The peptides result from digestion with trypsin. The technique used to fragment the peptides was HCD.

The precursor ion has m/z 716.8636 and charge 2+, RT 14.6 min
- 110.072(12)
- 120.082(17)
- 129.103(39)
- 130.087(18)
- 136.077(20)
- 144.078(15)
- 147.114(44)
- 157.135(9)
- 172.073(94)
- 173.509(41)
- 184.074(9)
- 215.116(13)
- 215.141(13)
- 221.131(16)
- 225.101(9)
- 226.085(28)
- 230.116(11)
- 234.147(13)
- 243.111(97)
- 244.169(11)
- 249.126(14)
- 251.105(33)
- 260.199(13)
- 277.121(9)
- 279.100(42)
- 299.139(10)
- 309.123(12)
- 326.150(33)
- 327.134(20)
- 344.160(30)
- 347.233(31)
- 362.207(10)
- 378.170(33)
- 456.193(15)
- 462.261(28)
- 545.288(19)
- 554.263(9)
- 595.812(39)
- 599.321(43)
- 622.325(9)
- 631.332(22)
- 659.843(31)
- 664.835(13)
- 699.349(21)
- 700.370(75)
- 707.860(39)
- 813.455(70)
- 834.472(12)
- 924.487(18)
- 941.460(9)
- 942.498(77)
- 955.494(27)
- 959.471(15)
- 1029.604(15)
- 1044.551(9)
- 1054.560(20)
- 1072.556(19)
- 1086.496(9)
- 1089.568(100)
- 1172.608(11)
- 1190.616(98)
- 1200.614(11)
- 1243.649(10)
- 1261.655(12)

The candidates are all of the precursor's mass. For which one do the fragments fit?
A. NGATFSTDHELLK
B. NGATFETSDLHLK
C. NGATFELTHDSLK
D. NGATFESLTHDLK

C (NGATFELTHDSLK). Matching the b and y ions to the spectrum gives 13 for A, 14 for B, 19 for C and 14 for D.

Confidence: high, 99%
Explained peaks: 110.07 = immonium H, 120.08 = immonium F, 129.10 = y1-18, 130.09 = y1-17, 144.08 = a2, 147.11 = y1, 172.07 = b2, 215.12 = a3, 215.14 = LT internal, 221.13 = TF-28 internal, 225.10 = b3-18, 226.09 = b3-17, 230.12 = GAT internal, 243.11 = b3, 249.13 = TF internal, 260.20 = y2, 277.12 = FE internal, 326.15 = b4-18, 327.13 = b4-17, 344.16 = b4, 347.23 = y3, 378.17 = TFE internal, 462.26 = y4, 545.29 = y9^2+, 595.81 = y10^2+, 599.32 = y5, 622.33 = y11-18^2+, 631.33 = y11^2+, 659.84 = y12^2+, 700.37 = y6, 707.86 = precursor-18^2+, 813.46 = y7, 924.49 = y8-18, 942.50 = y8, 1086.50 = b10, 1089.57 = y9, 1172.61 = y10-18, 1190.62 = y10, 1243.65 = y11-18, 1261.66 = y11